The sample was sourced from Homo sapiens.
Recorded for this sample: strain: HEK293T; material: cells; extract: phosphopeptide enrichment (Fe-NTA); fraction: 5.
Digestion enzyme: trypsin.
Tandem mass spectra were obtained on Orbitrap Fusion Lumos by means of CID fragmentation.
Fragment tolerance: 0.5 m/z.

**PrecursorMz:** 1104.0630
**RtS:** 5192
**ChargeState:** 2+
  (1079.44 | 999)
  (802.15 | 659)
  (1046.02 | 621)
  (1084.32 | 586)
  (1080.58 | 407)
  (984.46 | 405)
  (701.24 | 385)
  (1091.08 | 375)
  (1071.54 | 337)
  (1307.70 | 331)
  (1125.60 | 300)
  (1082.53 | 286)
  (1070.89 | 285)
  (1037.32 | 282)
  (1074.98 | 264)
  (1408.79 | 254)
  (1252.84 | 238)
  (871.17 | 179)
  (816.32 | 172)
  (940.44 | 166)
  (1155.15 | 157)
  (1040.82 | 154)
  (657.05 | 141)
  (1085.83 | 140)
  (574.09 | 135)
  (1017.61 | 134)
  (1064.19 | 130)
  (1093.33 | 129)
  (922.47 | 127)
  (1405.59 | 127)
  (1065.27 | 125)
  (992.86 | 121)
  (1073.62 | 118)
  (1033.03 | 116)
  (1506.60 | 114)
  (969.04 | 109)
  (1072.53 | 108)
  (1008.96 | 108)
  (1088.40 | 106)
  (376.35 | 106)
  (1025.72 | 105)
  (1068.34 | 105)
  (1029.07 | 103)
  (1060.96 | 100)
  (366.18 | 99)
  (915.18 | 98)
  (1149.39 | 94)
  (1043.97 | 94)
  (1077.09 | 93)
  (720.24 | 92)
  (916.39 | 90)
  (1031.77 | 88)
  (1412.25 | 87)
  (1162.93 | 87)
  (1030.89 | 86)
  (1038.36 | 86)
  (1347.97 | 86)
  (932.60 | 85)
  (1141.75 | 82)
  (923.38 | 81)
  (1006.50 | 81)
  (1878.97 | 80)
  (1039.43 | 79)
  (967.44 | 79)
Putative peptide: (tmt)-ETNLDS(ph)LPLVDTHSK(tmt)
Confidence: probable
Error: -7.9 ppm | Matched intensity: 30% | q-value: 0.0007 | Source protein: Vimentin (VIM, P08670) | Location: 425-439 | Species: Homo sapiens | Residues the ladder does not order: E1-N3, L4-D5, P8-L9, T12-S14
What each peak is:
ion	m/z
y1	376.35
y4	701.24
y5	816.32
y6	915.18
y8	1125.60
y10	1405.59
b3	574.09
b5	802.15
b6	969.04
b7	1082.53
b11	1506.60
y10-H3PO4	1307.70
b6-H3PO4	871.17
b7-H3PO4	984.46
b11-H3PO4	1408.79